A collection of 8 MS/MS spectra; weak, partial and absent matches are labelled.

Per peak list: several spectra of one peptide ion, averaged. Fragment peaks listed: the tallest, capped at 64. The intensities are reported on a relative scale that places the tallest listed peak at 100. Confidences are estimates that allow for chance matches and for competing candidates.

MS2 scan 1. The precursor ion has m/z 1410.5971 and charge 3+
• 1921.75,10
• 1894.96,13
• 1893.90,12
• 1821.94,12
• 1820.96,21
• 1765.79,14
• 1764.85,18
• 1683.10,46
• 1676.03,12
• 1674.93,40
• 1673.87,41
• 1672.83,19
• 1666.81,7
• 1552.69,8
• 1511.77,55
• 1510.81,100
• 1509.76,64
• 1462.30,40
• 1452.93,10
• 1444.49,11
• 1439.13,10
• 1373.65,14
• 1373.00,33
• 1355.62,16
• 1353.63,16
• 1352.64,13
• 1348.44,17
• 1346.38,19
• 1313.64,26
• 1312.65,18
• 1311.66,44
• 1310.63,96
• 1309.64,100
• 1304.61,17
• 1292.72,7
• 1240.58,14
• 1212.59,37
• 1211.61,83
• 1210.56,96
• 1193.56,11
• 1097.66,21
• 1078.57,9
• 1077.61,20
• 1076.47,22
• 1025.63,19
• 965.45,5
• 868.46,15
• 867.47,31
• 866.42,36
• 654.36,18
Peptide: KYVDMNDPIYDS[Phospho]EIEDENC[Carbamidomethyl]FYTVVNAEEIEYSQK
P(correct): 55%
Runners-up: KYVDMNDPIY[Phospho]DSEIEDENC[Carbamidomethyl]FYTVVNAEEIEYSQK - 25%; KYVDMNDPIYDSEIEDENC[Carbamidomethyl]FY[Phospho]TVVNAEEIEYSQK - 5%
The doubt is over which residue is modified.
Fragment ions under the best match:
1510.81  b24^2
1309.64  y11
1310.63  y11 isotope
1210.56  y10
1211.61  y10 isotope
1509.76  y13
1683.10  y27^2 or b28-H3PO4^2
1673.87  y27-H2O^2
866.42  b7
1076.47  b9
1672.83  y14
1025.63  y8
654.36  y5
1193.56  y10-NH3
1552.69  b13-H3PO4
1292.72  y11-NH3

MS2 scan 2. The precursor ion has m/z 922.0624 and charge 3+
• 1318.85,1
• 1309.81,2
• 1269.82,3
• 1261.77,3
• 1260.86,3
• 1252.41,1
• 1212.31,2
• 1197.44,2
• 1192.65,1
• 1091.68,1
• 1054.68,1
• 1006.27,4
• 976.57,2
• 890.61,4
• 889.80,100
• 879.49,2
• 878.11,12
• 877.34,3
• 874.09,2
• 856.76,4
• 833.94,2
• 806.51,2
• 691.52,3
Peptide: KDNNS[Phospho]DDQTVC[Carbamidomethyl]SQTDAVDKNSSKK
P(correct): 60%
Runners-up: KDNNSDDQT[Phospho]VC[Carbamidomethyl]SQTDAVDKNSSKK - 20%; KDNNSDDQTVC[Carbamidomethyl]S[Phospho]QTDAVDKNSSKK - 10%
The doubt is over which residue is modified.
Fragment ions under the best match:
889.80  precursor-H3PO4^3
1006.27  y18^2
1260.86  b23-H3PO4^2
691.52  y6
1269.82  y23-H3PO4^2
879.49  y23^3
806.51  y7
976.57  y9
1192.65  y11

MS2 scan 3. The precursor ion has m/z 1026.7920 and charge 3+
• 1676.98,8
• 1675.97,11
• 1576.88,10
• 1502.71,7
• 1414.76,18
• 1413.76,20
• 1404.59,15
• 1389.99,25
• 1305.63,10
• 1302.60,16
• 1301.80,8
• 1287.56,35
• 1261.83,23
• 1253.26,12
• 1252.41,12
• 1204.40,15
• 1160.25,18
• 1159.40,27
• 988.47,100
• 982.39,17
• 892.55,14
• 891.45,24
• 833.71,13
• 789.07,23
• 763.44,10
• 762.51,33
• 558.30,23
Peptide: SQDIHILNDTYLYVTS[Phospho]DEEGFEQGPK
P(correct): 65%
Runners-up: SQDIHILNDTYLYVT[Phospho]SDEEGFEQGPK - 20%
The doubt is over which residue is modified.
Fragment ions under the best match:
762.51  y7
1159.40  b19^2
1389.99  b23^2
891.45  y8
789.07  b13^2
558.30  y5
1413.76  b12
1414.76  b12 isotope
1302.60  y11
892.55  y8 isotope
833.71  y14^2
1252.41  b21-H2O^2
1675.97  b14
763.44  y7 isotope
1305.63  y12-H3PO4
1576.88  b13
1676.98  b14 isotope
1502.71  y13

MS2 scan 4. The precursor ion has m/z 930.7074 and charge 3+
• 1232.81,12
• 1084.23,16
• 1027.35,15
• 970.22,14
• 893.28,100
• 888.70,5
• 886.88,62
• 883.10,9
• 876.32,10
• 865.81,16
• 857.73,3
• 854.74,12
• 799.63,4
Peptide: NNS[Phospho]NNNNNGYYYHNYNNGYQIR
P(correct): 45%
Fragment ions:
886.88  y21-H2O^3
1084.23  y17^2
1027.35  y8 or y16^2
970.22  y15^2
854.74  y20^3
1232.81  y20-H3PO4^2

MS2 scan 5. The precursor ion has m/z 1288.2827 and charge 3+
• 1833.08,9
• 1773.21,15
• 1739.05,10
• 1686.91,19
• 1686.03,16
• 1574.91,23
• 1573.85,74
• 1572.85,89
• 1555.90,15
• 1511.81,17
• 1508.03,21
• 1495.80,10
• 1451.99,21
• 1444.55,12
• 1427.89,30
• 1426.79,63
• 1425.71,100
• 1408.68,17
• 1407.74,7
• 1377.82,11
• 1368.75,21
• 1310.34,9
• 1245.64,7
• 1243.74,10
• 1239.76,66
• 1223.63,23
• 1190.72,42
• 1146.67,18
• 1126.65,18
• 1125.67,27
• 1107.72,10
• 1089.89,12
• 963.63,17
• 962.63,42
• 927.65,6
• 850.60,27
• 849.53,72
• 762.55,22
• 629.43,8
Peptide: TFLENNQYTDEGVKVYEFIFGENYISSGGLEATK
P(correct): 90%
Molecular formula: C175H256N40O59 | Intensity explained: 79% | Taxon: Plasmodium falciparum
Fragment ions:
1425.71  y14
1572.85  y15
1573.85  y15 isotope
849.53  y9
1239.76  y12
1426.79  y14 isotope
962.63  y10
850.60  y9 isotope
1125.67  y11
762.55  y8
1508.03  b25^2
1368.75  y13
1686.91  y30^2
1126.65  y11 isotope
963.63  y10 isotope
1511.81  b13
1408.68  y14-NH3
1686.03  y16
1555.90  y15-NH3
1773.21  b31^2
1089.89  b18^2
1107.72  y11-H2O
1739.05  b15
1833.08  y17
1310.34  y24-H2O^2
1407.74  y14-H2O
1245.64  y23-H2O^2

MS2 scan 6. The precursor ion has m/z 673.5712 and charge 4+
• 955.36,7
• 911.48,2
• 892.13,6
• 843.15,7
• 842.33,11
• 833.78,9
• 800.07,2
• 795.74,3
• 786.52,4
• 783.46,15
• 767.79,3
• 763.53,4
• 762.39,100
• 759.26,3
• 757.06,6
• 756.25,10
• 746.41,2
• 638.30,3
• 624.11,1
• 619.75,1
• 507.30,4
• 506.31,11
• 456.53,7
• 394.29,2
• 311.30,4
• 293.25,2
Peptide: KIS[Phospho]PSIINRDDTNMDKNYIMSR
P(correct): 70%
Runners-up: KISPS[Phospho]IINRDDTNMDKNYIMSR - 10%; KISPSIINRDDT[Phospho]NMDKNYIMSR - 5%
The doubt is over which residue is modified.
Fragment ions under the best match:
783.46  y6
842.33  b15-H3PO4^2
506.31  y4 or b4
833.78  b14^2
456.53  y7^2
955.36  b16^2
311.30  b3-H3PO4
911.48  y7

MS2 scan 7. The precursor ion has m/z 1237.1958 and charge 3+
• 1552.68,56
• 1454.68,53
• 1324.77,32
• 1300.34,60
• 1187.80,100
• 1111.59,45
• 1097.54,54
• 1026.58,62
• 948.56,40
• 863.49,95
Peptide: YSLDQNNIYQQANS[Phospho]FNQFNENAYNQNAFNR
P(correct): 55%
Fragment ions:
863.49  y7
1026.58  y8
1300.34  y21^2
1097.54  y9
1454.68  y12
1111.59  b9
948.56  b8

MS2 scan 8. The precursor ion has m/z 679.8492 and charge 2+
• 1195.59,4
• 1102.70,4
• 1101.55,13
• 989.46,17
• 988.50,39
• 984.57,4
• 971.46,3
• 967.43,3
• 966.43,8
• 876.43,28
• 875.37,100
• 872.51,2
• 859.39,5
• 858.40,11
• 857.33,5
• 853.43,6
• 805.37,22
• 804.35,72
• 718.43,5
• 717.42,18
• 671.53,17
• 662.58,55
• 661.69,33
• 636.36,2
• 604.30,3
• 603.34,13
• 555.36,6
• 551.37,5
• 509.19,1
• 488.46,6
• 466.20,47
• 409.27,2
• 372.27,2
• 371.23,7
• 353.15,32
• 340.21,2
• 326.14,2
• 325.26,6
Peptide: EQIIASNDLNNK
P(correct): 99%
Molecular formula: C56H95N17O22 | Intensity explained: 80%
Fragment ions:
875.37  y8
804.35  y7
466.20  b4-H2O
988.50  y9
353.15  b3-H2O
876.43  y8 isotope
805.37  y7 isotope
717.42  y6
989.46  y9 isotope
1101.55  y10
603.34  y5
858.40  y8-NH3
966.43  b9-H2O
371.23  b3
488.46  y4
555.36  b5
853.43  b8-H2O
857.33  y8-H2O
718.43  y6 isotope
859.39  y8-NH3 isotope
551.37  y10^2
1102.70  y10 isotope
1195.59  b11-NH3
984.57  b9
971.46  y9-NH3
604.30  y5 isotope
372.27  b3 isotope

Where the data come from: The sample analysed here came from Plasmodium falciparum. Fragmentation type: CID. Fragment m/z values are accurate only to about 0.5.